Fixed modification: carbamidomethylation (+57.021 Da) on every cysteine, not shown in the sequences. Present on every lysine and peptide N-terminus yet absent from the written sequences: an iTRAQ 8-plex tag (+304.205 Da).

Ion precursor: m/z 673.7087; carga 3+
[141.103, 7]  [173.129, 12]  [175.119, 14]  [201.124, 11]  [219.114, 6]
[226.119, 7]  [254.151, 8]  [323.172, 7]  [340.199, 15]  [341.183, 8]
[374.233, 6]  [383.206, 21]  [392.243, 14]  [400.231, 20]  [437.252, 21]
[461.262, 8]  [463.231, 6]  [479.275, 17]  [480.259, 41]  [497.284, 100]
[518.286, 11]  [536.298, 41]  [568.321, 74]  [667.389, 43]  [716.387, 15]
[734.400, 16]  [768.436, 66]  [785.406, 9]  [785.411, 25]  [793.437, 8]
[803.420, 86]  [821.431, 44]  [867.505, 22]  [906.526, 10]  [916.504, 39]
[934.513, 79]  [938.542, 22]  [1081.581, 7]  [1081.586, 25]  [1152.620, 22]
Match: SSGPTSLFAVTVAPPGAR (99%)
Mods: only the fixed ones
Chemical formula: C83[13C]7H147N24[15N]O27
Theoretical neutral mass: 2018.1103 Da
Bond coverage: 14 of 17
Source protein: Heterogeneous nuclear ribonucleoprotein U (Hnrnpu, Q8VEK3)
Residues: 182-199
Precursor neutral mass: 2018.104 Da
Fragment ions:
[141.103, 7] [none]  [173.129, 12] [SL-CO internal]  [175.119, 14] [y1]  [201.124, 11] [SL internal]  [219.114, 6] [FA internal]
[226.119, 7] [PGA internal]  [254.151, 8] [none]  [323.172, 7] [APPG internal]  [340.199, 15] [none]  [341.183, 8] [none]
[374.233, 6] [none]  [383.206, 21] [y4-NH3]  [392.243, 14] [b1]  [400.231, 20] [y4]  [437.252, 21] [none]
[461.262, 8] [b2-H2O]  [463.231, 6] [none]  [479.275, 17] [b2]  [480.259, 41] [y5-NH3]  [497.284, 100] [y5]
[518.286, 11] [b3-H2O]  [536.298, 41] [b3]  [568.321, 74] [y6]  [667.389, 43] [y7]  [716.387, 15] [b5-H2O]
[734.400, 16] [b5]  [768.436, 66] [y8]  [785.406, 9] [none]  [785.411, 25] [none]  [793.437, 8] [a6]
[803.420, 86] [b6-H2O]  [821.431, 44] [b6]  [867.505, 22] [y9]  [906.526, 10] [a7]  [916.504, 39] [b7-H2O]
[934.513, 79] [b7]  [938.542, 22] [y10]  [1081.581, 7] [b8]  [1081.586, 25] [none]  [1152.620, 22] [b9]

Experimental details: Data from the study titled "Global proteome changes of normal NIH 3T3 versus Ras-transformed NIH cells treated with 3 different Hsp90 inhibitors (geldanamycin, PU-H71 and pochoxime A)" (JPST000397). Organism(s): Mus musculus. The sample: material: cultured fibroblast cells; time: 24 h treatment; medium: DMEM with 10% fetal bovine serum; mixed in run: normal NIH-3T3 and Ras-transformed NIH-3T3 cells treated with vehicle (DMSO), geldanamycin, PU-H71 or pochoxime A. Enzyme used for proteolysis: trypsin. For these measurements the instrument was TripleTOF 5600.